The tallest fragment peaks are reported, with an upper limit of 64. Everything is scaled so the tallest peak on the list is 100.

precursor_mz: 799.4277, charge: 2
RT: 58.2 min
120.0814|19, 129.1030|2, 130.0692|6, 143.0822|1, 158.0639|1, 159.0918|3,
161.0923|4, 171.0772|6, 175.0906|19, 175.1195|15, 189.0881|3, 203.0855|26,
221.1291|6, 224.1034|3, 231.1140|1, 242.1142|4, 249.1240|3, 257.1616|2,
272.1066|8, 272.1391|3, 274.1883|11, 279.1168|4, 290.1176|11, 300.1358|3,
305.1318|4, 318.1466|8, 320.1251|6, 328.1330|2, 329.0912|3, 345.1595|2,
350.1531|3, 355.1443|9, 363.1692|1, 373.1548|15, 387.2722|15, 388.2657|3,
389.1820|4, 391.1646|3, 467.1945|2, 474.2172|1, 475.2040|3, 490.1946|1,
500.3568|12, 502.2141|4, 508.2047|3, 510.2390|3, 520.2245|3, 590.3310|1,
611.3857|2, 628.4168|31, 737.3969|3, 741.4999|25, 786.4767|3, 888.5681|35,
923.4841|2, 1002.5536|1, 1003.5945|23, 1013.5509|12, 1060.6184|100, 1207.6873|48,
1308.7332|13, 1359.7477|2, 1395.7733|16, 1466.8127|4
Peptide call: MASTFGDFIQLLVR (prob. 99%)
Modifications: none
Explained intensity: 82%
Bonds covered: 13 of 13
Protein: Cytosolic 10-formyltetrahydrofolate dehydrogenase (ALDH1L1, O75891)
Stretches of unproven order: none
What each peak is: 1060.62 [y9], 1207.69 [y10], 888.57 [y7], 628.42 [y5], 203.09 [b2], 741.50 [y6], 1003.59 [y8], 120.08 [imm. F], 175.09 [a2], 1395.77 [y12], 175.12 [y1], 387.27 [y3], 373.15 [b4-H2O], 1308.73 [y11], 500.36 [y4], 274.19 [y2], 290.12 [b3], 272.11 [b3-H2O], 221.13 [internal TF-CO], 171.08 [internal ST-H2O], 320.13 [internal FGD], 1466.81 [y13], 161.09 [internal ST-CO], 249.12 [internal TF], 391.16 [b4], 520.22 [b5-H2O], 189.09 [internal ST], 611.39 [y5-NH3], 257.16 [y2-NH3], 467.19 [internal FGDF], 231.11 [internal TF-H2O], 363.17 [a4]

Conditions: Sample: Homo sapiens. Note that fragmentation was by HCD.